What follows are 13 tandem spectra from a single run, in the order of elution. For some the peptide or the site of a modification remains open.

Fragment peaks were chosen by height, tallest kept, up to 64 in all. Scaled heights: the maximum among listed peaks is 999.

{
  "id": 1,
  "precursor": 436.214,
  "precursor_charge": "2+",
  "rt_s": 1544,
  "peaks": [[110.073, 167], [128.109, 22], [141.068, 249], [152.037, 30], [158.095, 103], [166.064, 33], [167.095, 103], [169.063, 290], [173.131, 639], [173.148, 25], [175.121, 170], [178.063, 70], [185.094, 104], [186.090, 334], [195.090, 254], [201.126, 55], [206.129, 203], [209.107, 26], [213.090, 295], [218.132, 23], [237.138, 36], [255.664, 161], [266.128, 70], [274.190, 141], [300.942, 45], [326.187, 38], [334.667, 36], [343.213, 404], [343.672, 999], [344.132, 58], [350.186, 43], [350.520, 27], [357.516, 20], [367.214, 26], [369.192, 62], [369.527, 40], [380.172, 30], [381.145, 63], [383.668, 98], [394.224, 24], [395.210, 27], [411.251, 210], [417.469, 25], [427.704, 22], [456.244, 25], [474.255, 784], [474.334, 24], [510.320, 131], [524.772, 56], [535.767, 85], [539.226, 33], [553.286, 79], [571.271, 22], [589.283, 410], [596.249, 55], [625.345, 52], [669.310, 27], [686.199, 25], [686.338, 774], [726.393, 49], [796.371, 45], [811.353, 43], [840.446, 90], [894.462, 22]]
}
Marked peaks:
y6²⁺: 343.672
y4: 474.255
y6: 686.338
y5: 589.283
y3: 343.213
b2: 186.090
PD internal: 213.090
b2-NH3: 169.063
y1: 175.121
PD-CO internal: 185.094
a2: 158.095
b4-NH3: 381.145
PDM internal: 344.132
y3-NH3: 326.187
y6-H2O²⁺: 334.667
y6-NH3: 669.310
y4-H2O: 456.244
prec-NH3²⁺: 427.704
y5-H2O: 571.271
Leading candidate: ANPDMPAR (confident, 99%)
Monoisotopic mass: 870.4018 Da | Backbone bonds with an ion: 5 of 7 | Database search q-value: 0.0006
Apparently also in the isolation window: SIGHANTDVHVR, charge 3, m/z 435.90; its peaks: b2 201.126, y2 274.190, b4 395.210, y3 411.251, y4 510.320, y5 625.345, y6 726.393, b8 796.371, y7 840.446

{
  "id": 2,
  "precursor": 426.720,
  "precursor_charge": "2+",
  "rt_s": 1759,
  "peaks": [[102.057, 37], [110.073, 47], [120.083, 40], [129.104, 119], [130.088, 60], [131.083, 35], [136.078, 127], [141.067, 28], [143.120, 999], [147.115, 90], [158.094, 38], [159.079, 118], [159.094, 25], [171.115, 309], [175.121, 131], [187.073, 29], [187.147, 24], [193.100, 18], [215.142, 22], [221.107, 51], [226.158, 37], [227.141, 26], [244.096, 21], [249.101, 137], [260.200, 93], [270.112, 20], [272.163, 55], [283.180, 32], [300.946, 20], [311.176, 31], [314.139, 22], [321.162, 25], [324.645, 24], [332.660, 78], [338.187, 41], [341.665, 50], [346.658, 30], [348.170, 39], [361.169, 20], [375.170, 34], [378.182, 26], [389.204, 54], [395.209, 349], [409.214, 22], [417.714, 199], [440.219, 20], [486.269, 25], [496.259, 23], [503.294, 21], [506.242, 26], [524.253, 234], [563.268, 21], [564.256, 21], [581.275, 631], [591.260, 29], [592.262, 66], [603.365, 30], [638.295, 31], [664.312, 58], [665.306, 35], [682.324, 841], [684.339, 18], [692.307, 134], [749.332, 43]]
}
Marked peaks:
a2: 143.120
y6: 682.324
y5: 581.275
y3: 395.209
b2: 171.115
y4: 524.253
prec-H2O²⁺: 417.714
y1: 175.121
Y immonium: 136.078
TG internal: 159.079
y6-H2O²⁺: 332.660
y6-H2O: 664.312
b3: 272.163
y7-H2O²⁺: 389.204
y6²⁺: 341.665
y2: 338.187
y1-NH3: 158.094
E immonium: 102.057
TG-CO internal: 131.083
b4-H2O: 311.176
GE internal: 187.073
TG-H2O internal: 141.067
y4-H2O: 506.242
y3-NH3: 378.182
y2-NH3: 321.162
LT-CO internal: 187.147
LT internal: 215.142
y5-H2O: 563.268
GEG internal: 244.096
b5-H2O: 440.219
Leading candidate: GLTGEGYR (confident, 99%)
Monoisotopic mass: 851.4137 Da | Backbone bonds with an ion: 6 of 7 | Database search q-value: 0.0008

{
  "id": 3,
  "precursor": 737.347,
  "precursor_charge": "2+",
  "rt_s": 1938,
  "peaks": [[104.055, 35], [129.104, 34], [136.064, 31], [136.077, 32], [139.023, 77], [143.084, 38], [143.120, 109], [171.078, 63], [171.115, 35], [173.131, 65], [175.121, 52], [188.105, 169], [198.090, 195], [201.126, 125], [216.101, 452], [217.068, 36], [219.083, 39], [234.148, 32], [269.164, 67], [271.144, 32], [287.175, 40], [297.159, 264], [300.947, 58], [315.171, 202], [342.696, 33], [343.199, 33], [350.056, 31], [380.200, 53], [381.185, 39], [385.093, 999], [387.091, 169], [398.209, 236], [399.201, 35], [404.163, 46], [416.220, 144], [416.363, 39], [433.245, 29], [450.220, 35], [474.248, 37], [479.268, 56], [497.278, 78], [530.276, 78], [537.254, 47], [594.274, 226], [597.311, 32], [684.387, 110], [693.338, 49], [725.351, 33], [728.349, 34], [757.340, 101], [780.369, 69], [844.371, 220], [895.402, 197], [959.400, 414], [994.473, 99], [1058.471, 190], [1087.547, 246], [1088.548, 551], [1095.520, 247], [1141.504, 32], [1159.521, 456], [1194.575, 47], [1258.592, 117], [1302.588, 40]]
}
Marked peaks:
y11: 1159.521
b2: 216.101
y9: 959.400
b3-H2O: 297.159
y11-CH4SO: 1095.520
b4-H2O: 398.209
y6: 594.274
y8: 844.371
b3: 315.171
y9-CH4SO: 895.402
b2-H2O: 198.090
y10: 1058.471
a2: 188.105
b4: 416.220
TV internal: 201.126
y12: 1258.592
y7: 757.340
y10-CH4SO: 994.473
y6-CH4SO: 530.276
b5-H2O: 497.278
y8-CH4SO: 780.369
TV-CO internal: 173.131
y1: 175.121
y7-CH4SO: 693.338
y5: 537.254
a3: 287.175
M[+15.9949]A internal: 219.083
M immonium: 104.055
y4: 450.220
y11-H2O: 1141.504
Y immonium: 136.077
Leading candidate: NTVTVDSYGSGM[+15.9949]AR (confident, 99%)
Monoisotopic mass: 1472.6566 Da | Backbone bonds with an ion: 10 of 13 | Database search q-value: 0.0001

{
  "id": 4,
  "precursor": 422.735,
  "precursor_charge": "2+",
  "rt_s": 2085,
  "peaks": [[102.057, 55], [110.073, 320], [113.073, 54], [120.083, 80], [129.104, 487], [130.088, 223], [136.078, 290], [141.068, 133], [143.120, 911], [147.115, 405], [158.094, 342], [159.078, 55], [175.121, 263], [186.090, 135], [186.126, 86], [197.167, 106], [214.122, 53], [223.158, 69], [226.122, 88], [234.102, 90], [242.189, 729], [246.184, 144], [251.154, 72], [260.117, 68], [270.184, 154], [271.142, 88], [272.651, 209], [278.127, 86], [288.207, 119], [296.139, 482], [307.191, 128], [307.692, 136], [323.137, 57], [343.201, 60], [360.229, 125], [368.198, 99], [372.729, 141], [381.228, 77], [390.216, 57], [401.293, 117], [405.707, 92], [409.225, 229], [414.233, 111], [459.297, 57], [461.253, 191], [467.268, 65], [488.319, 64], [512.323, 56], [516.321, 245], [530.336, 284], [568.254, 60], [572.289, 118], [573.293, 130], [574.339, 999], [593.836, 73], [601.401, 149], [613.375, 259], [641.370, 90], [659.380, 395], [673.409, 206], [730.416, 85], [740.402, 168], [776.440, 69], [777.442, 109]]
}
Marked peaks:
y5: 659.380
a2: 158.094
y4: 530.336
y1: 175.121
b2: 186.090
y2: 288.207
y3: 401.293
y5-H2O: 641.370
y6: 730.416
y4-H2O: 512.323
E immonium: 102.057
Leading candidate: NAEEILR (fairly confident, 90%) / NAEELIR (doubtful, 5%)
Monoisotopic mass: 843.4450 Da | Backbone bonds with an ion: 6 of 6 | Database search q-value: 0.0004

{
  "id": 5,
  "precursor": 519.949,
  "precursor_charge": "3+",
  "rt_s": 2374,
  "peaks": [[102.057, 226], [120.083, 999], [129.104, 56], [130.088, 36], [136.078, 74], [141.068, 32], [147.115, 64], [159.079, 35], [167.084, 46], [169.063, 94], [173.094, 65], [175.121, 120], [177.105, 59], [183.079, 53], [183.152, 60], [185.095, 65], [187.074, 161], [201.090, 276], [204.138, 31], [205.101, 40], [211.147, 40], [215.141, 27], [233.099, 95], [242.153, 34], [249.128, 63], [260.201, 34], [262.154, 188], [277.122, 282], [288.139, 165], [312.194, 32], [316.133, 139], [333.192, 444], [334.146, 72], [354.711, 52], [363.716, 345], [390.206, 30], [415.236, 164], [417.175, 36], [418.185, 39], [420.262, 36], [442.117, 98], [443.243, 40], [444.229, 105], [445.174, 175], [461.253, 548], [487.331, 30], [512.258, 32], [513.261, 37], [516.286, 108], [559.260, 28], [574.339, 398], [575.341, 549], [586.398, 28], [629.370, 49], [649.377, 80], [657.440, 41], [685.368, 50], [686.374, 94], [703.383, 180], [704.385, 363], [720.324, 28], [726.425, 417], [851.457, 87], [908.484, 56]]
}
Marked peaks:
a1: 102.057
a2: 233.099
y12²⁺: 649.377
Y immonium: 136.078
y1: 147.115
y1-H2O: 129.104
y7: 657.440
y1-NH3: 130.088
y2: 260.201
y5: 487.331
b6-H2O: 720.324
y6: 586.398
Leading candidate: EMPKDHYAVGGILK (fairly confident, 90%)
Monoisotopic mass: 1556.8021 Da | Backbone bonds with an ion: 6 of 13 | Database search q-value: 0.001 | Source protein: Tautomerase (C122C_0336, A0A9Q3XSV1) | Species: Leuconostoc gasicomitatum
Apparently also in the isolation window: EALPLTPNGK, charge 2, m/z 520.30; its peaks: b2 201.090, y2 204.138, y4 415.236, y5 516.286, y6 629.370, y7 726.425

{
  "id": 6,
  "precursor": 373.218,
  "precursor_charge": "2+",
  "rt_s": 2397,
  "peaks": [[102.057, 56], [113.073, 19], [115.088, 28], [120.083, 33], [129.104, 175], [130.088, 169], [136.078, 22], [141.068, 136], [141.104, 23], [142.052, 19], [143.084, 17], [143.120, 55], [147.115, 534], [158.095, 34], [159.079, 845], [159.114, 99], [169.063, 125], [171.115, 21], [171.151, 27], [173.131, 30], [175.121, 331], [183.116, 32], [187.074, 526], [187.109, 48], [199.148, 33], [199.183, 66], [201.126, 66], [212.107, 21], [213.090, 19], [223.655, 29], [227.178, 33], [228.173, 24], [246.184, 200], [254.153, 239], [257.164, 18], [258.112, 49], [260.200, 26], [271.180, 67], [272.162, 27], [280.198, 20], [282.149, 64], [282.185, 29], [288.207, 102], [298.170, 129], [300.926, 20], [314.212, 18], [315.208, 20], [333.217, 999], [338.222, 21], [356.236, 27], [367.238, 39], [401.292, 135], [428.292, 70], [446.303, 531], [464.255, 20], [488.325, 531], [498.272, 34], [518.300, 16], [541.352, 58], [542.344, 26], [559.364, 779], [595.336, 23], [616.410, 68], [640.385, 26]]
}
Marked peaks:
a2: 159.079
y5: 559.364
y4: 488.325
b2: 187.074
y1: 175.121
ASL-H2O internal: 254.153
y3: 401.292
b2-H2O: 169.063
y2: 288.207
y2-NH3: 271.180
SL internal: 201.126
LL-CO internal: 199.183
y5-H2O: 541.352
b3: 258.112
y1-NH3: 158.095
LL internal: 227.178
SL-H2O internal: 183.116
SL-CO internal: 173.131
AA-CO internal: 115.088
ASL internal: 272.162
SLL internal: 314.212
AA internal: 143.084
Leading candidate: DAASLLR (confident, 99%)
Monoisotopic mass: 744.4130 Da | Backbone bonds with an ion: 5 of 6 | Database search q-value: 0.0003

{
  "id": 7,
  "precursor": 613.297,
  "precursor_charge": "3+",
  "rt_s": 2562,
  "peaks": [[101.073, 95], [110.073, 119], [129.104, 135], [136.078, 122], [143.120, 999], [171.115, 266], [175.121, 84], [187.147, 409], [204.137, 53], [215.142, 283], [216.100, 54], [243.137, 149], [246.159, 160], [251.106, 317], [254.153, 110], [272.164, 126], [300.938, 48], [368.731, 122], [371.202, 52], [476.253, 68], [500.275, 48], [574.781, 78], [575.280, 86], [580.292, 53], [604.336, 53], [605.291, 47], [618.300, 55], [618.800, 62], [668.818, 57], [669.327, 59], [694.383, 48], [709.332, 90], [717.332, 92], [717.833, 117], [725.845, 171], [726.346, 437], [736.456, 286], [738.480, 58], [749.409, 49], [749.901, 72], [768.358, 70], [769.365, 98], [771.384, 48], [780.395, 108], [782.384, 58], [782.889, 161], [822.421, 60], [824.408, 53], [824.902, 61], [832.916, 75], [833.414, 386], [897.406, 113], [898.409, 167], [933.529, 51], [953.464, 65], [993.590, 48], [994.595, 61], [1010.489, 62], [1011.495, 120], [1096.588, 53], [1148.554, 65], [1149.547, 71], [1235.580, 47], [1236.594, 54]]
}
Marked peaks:
a2: 251.106
Y immonium: 136.078
H immonium: 110.073
y13²⁺: 780.395
Q immonium: 101.073
y5: 709.332
y1: 175.121
y7: 953.464
y6: 822.421
y4: 580.292
y13-H2O²⁺: 771.384
Leading candidate: DYPTAHTVMLEQNYR (fairly confident, 90%)
Monoisotopic mass: 1836.8465 Da | Backbone bonds with an ion: 6 of 14 | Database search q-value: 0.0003
Apparently also in the isolation window: GITINTSHIEYETEAR, charge 3, m/z 611.98; its peaks: b2 171.115, y2 246.159, b3 272.164, y4 476.253, y6 768.358, y7 897.406, y8 1010.489

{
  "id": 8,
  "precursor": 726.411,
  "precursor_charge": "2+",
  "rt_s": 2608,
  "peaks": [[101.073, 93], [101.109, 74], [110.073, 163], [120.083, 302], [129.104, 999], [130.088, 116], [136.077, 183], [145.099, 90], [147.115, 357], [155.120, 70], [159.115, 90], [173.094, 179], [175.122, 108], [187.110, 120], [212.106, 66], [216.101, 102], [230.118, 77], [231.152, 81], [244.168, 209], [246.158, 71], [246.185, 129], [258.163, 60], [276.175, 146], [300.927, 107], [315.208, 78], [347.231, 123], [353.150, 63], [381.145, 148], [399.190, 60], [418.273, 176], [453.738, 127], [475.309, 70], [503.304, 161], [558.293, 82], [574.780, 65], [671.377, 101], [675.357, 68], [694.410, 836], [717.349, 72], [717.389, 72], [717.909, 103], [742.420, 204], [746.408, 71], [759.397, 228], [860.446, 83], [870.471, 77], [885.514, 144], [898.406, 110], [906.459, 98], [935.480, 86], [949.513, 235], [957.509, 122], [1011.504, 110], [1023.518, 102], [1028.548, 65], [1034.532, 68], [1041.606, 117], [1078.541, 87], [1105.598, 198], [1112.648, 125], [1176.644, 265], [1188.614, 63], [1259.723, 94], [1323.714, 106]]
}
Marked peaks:
y1-H2O: 129.104
prec-CH4SO²⁺: 694.410
y1: 147.115
F immonium: 120.083
y12: 1176.644
y9: 949.513
y11: 1105.598
y4: 418.273
b5: 503.304
b2: 276.175
y9-CH4SO: 885.514
y2: 246.185
y12-CH4SO: 1112.648
y3: 347.231
y11-CH4SO: 1041.606
y1-NH3: 130.088
y13: 1323.714
y13-CH4SO: 1259.723
b9: 935.480
a1: 101.109
a5: 475.309
b7: 675.357
b12-H2O: 1188.614
b2-H2O: 258.163
Leading candidate: KFAGVGDM[+15.9949]IVATVK (confident, 99%)
Monoisotopic mass: 1450.7854 Da | Backbone bonds with an ion: 10 of 13 | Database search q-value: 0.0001 | Source protein: Large ribosomal subunit protein uL14 (rplN, A0AB35G093) | Species: Leuconostoc gelidum

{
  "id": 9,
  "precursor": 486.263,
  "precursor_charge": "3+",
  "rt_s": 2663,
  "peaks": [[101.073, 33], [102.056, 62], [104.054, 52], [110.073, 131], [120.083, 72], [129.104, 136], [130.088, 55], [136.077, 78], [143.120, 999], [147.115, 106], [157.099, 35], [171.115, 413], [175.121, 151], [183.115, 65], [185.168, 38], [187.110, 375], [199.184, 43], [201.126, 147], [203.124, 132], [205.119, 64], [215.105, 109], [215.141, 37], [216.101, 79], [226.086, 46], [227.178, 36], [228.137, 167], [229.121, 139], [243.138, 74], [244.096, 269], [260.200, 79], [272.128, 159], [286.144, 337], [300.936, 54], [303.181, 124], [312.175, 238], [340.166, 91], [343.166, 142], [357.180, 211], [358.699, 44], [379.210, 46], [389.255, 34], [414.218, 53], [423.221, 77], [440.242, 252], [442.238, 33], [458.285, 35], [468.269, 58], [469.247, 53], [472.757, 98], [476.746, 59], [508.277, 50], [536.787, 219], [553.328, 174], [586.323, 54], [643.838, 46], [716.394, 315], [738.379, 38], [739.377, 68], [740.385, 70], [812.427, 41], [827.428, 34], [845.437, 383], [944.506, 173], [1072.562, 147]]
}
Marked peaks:
a2: 143.120
b2: 171.115
y6: 845.437
DV-CO internal: 187.110
b3: 286.144
y5: 716.394
y3: 440.242
y9²⁺: 536.787
GAVE internal: 357.180
y4: 553.328
y7: 944.506
VGA internal: 228.137
DVG internal: 272.128
y1: 175.121
LD-CO internal: 201.126
y9: 1072.562
DVGA internal: 343.166
LD internal: 229.121
VG-CO internal: 129.104
H immonium: 110.073
y2: 303.181
DV internal: 215.105
y7²⁺: 472.757
Y immonium: 136.077
y6²⁺: 423.221
E immonium: 102.056
y10²⁺: 586.323
y6-H2O²⁺: 414.218
y8²⁺: 508.277
y11²⁺: 643.838
y5²⁺: 358.699
VG internal: 157.099
y6-H2O: 827.428
Q immonium: 101.073
b5: 442.238
Leading candidate: GLDVGAVEYIHQR (confident, 99%)
Monoisotopic mass: 1455.7470 Da | Backbone bonds with an ion: 11 of 12 | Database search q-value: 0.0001

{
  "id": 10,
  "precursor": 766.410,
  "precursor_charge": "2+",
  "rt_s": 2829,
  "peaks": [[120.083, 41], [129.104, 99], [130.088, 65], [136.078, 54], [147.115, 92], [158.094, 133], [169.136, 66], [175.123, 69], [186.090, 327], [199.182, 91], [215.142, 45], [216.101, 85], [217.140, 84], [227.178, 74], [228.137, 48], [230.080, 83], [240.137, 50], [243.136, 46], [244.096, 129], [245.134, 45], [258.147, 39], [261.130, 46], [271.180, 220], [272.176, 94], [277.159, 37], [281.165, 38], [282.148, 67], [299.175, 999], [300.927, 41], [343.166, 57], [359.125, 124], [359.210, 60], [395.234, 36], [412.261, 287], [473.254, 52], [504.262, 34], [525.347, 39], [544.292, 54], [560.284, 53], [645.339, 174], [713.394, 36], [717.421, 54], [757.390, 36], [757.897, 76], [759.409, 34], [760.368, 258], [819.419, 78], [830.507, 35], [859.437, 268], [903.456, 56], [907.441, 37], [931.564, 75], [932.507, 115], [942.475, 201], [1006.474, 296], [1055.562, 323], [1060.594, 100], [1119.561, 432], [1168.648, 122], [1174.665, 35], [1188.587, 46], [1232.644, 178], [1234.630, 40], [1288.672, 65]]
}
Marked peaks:
b3: 359.125
y8: 932.507
y9: 1060.594
y1-H2O: 129.104
y1: 147.115
b2: 230.080
y7: 819.419
prec-NH3²⁺: 757.897
y1-NH3: 130.088
y2-H2O: 258.147
b6: 713.394
Leading candidate: NDELKLTVDDLEK (fairly confident, 90%)
Monoisotopic mass: 1530.7777 Da | Backbone bonds with an ion: 6 of 12 | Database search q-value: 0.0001
Apparently also in the isolation window: NALIIM[+15.9949]VDTANSPR, charge 2, m/z 765.91; its peaks: y1 175.123, b2 186.090, y2 272.176, b3 299.175, y3 359.210, b4 412.261, y4 473.254, b5 525.347, y5 544.292, y6 645.339, y7 760.368, y8 859.437, y9 1006.474, y10 1119.561, y11 1232.644

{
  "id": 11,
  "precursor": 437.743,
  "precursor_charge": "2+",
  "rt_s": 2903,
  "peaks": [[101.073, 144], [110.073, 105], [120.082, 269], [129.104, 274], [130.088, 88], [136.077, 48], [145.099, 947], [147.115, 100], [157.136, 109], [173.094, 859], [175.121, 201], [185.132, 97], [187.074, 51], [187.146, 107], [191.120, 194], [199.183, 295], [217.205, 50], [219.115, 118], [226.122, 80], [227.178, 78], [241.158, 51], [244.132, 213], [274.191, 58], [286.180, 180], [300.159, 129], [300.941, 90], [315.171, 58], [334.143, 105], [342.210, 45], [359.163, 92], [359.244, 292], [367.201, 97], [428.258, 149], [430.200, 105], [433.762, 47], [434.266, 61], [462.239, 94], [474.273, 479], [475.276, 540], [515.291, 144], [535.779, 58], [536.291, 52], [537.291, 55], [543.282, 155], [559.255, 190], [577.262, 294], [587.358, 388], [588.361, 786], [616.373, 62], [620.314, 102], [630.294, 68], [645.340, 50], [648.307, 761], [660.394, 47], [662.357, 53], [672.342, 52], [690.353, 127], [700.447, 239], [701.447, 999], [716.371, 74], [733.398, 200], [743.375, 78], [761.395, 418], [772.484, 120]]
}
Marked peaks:
y1-H2O: 129.104
y4-NH3²⁺: 244.132
b3: 300.159
y1: 147.115
y1-NH3: 130.088
y6-NH3²⁺: 315.171
Leading candidate: DLAAIM[+15.9949]PK (tentative, 40%) / IIGEWEK (doubtful, 10%)

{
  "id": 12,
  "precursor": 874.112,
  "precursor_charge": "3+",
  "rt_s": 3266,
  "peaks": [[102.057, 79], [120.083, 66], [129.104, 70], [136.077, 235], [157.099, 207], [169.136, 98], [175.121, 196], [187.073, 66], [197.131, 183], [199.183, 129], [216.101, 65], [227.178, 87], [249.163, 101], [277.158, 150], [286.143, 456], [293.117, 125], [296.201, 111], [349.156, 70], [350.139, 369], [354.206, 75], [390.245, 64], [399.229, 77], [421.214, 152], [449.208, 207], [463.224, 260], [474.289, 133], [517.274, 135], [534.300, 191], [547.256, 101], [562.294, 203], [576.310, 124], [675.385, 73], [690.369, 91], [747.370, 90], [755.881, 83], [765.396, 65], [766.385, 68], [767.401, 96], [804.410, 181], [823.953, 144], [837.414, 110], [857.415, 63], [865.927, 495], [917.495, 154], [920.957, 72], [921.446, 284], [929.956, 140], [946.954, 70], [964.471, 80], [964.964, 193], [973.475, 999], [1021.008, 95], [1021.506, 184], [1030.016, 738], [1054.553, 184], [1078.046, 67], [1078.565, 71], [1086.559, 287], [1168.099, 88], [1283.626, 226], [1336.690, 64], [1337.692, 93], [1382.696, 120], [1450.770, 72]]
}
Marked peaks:
y16²⁺: 973.475
y17²⁺: 1030.016
y14²⁺: 865.927
b3: 286.143
GEY internal: 350.139
y18²⁺: 1086.559
y15-NH3²⁺: 921.446
GEYL internal: 463.224
Y immonium: 136.077
y10: 1283.626
b2: 157.099
b4: 449.208
b5: 562.294
y1: 175.121
y16-NH3²⁺: 964.964
a5: 534.300
y8: 1054.553
y17-NH3²⁺: 1021.506
y6: 804.410
y7: 917.495
a4: 421.214
YL internal: 277.158
y15²⁺: 929.956
y3: 474.289
LL-CO internal: 199.183
EY internal: 293.117
y11: 1382.696
y13²⁺: 837.414
YL-CO internal: 249.163
y17-H2O²⁺: 1021.008
b12: 1337.692
y5: 690.369
y12-NH3²⁺: 747.370
y19²⁺: 1168.099
LL internal: 227.178
y12²⁺: 755.881
y16-H2O²⁺: 964.471
E immonium: 102.057
b6: 675.385
y15-H2O²⁺: 920.957
QGY internal: 349.156
a2: 129.104
y18-NH3²⁺: 1078.046
GE internal: 187.073
SQ internal: 216.101
YLL internal: 390.245
y14-NH3²⁺: 857.415
Leading candidate: VGEYLLSQGYQVNDHLNSEWIR (confident, 99%)
Monoisotopic mass: 2619.2718 Da | Backbone bonds with an ion: 17 of 21 | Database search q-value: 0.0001

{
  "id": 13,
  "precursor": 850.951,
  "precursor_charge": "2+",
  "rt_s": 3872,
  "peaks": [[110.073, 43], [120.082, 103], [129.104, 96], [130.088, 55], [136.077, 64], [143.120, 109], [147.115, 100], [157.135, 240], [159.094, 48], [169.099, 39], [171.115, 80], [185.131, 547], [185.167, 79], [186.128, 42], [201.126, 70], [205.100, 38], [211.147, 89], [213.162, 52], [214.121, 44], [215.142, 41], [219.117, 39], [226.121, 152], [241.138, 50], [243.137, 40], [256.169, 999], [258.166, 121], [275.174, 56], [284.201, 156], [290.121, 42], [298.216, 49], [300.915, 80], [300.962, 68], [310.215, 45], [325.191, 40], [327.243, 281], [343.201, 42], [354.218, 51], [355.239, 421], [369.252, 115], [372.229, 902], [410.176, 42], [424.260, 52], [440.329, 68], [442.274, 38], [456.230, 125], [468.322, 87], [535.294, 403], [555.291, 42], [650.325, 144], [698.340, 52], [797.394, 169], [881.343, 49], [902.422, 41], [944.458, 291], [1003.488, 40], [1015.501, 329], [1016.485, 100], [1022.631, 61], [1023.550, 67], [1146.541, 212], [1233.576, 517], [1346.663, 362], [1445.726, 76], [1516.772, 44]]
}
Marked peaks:
b3: 256.169
y3: 372.229
b2: 185.131
y10: 1233.576
b4: 355.239
y4: 535.294
y11: 1346.663
y8: 1015.501
y7: 944.458
a4: 327.243
a2: 157.135
y9: 1146.541
y6: 797.394
LAV internal: 284.201
PQ internal: 226.121
y5: 650.325
AV-CO internal: 143.120
F immonium: 120.082
y1: 147.115
y1-H2O: 129.104
b5: 468.322
AV internal: 171.115
VL-CO internal: 185.167
y12: 1445.726
LS internal: 201.126
a5: 440.329
Y immonium: 136.077
y2: 275.174
y1-NH3: 130.088
VL internal: 213.162
y3-H2O: 354.218
y13: 1516.772
SMA internal: 290.121
FFD internal: 410.176
AF internal: 219.117
Leading candidate: ALAVLSMAFFDYPQK (confident, 99%)
Monoisotopic mass: 1699.8644 Da | Backbone bonds with an ion: 13 of 14 | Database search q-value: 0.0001

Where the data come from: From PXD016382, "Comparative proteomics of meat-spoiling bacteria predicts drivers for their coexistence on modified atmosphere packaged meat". Experimental condition: material: bacterial cells; medium: meat simulation medium; time: exponential growth phase. Proteolysis: trypsin. The peptide ions were fragmented by HCD; the mass spectrometer was Q Exactive HF-X.